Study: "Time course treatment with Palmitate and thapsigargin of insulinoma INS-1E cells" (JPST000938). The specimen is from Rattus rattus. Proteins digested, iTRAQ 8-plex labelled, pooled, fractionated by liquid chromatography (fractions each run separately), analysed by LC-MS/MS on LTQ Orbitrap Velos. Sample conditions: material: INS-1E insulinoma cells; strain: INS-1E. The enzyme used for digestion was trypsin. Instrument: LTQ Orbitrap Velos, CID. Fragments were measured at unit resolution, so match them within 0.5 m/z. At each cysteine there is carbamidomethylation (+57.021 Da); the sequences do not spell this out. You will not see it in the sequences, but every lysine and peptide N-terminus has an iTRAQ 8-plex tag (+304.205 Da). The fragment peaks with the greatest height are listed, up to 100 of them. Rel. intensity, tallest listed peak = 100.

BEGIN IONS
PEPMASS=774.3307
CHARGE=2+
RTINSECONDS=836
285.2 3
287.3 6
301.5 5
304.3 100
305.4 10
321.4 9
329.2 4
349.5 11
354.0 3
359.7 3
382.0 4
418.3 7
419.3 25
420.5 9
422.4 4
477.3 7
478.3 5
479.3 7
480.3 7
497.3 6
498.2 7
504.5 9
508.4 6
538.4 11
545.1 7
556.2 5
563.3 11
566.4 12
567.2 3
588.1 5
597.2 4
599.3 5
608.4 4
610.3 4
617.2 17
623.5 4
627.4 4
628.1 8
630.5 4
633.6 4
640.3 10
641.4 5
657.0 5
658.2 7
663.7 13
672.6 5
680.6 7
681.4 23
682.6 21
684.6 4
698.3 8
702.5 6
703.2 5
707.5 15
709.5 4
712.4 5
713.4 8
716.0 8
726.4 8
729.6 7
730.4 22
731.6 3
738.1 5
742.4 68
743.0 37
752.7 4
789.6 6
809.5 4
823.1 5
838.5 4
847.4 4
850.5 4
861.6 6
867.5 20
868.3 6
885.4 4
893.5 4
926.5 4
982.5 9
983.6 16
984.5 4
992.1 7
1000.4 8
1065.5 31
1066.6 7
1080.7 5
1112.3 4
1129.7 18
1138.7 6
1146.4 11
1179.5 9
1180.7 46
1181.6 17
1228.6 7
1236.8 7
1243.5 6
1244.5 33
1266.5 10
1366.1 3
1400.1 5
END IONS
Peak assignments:
  304.3 y2 +ER
  681.4 y5 +M(+15.99)DD
  982.5 y8 +GED
  566.4 b2 +NF
  623.5 b3 +G
  867.5 b5 +ED
  1244.5 b8 +M(+15.99)DD
  287.3 y2-17
  850.5 b5-17
  538.4 a2
  419.3 y3 or b1
  1129.7 b7 or y9
  868.3 b5 13C
Putative IDs:
* NFGEDM(+15.99)DDER: probable, 95%
Modifications: oxidation on M6
Formula: C55[13C]7H94N17[15N]O26S
Matched intensity: 26%
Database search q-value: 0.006
Order not fixed by the main ion series: N1-F2, E4-D5, M6-D8, E9-R10